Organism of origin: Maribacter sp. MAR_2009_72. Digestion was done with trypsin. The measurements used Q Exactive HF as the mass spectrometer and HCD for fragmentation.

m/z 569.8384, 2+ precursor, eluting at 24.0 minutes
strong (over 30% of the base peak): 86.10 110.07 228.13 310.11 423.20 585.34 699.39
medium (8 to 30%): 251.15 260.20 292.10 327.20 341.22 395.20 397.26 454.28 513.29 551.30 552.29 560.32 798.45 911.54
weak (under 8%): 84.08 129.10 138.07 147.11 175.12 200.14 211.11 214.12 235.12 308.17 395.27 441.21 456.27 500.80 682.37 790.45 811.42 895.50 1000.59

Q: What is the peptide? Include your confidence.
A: INLVNPANKR
Chance of being right: 99%

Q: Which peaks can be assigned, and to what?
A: 84.08 -> Imm-K-NH3, 86.10 -> Imm-L/I, 175.12 -> y1, 200.14 -> a2, 211.11 -> b2-NH3, 214.12 -> int. VN, 228.13 -> b2, 327.20 -> int. NLV, 341.22 -> b3, 456.27 -> y8++, 513.29 -> y9++, 585.34 -> y5, 682.37 -> y6-NH3, 699.39 -> y6, 798.45 -> y7, 911.54 -> y8

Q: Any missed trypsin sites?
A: The peptide has 1, after K9.

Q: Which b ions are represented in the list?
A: b2 and b3.